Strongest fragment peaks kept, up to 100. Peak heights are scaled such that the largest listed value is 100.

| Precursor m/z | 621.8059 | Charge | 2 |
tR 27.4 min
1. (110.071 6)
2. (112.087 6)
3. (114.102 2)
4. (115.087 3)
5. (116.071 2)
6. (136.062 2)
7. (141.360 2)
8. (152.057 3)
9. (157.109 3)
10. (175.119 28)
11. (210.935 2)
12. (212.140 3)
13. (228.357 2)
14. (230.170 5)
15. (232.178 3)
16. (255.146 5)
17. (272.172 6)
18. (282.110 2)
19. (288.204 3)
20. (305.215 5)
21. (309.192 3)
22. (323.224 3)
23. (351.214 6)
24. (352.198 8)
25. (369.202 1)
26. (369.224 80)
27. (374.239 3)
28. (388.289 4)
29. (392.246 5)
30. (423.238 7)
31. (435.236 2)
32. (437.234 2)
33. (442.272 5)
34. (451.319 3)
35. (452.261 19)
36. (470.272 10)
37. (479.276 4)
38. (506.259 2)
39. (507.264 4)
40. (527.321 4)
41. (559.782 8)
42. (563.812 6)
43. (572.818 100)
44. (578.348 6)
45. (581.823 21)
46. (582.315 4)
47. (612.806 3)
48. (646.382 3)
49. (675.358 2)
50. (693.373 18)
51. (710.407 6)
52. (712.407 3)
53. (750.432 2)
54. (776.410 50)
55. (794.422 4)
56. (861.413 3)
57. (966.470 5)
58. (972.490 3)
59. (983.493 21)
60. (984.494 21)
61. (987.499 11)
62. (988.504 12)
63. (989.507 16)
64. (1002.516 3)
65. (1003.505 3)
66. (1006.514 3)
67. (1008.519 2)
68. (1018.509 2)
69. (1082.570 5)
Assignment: [TMTpro]-SSVDT[Phospho]PPR 99%
PTMs: a TMTpro tag on the N-terminus and phosphorylation on T5 | Chemical formula: C43[13C]7H85N12[15N]2O20P | Organism: Homo sapiens | Measured neutral mass: 1241.597 Da | Stretches of unproven order: none
Peaks accounted for:
572.818,parent-H3PO4++
369.224,y3
776.410,b5-H3PO4
175.119,y1
452.261,y4-H3PO4
693.373,b4
352.198,y3-NH3
578.348,b3
272.172,y2
351.214,y3-H2O
112.087,Imm-R-NH3
305.215,intact tag
255.146,y2-NH3
392.246,b1
479.276,b2
157.109,y1-H2O
612.806,parent-H2O++
675.358,b4-H2O

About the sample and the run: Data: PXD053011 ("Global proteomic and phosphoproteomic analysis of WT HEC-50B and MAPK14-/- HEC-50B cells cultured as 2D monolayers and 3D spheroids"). Source species: Homo sapiens. Protein cleavage by trypsin. Which instrument and fragmentation? Orbitrap Exploris 480 and HCD.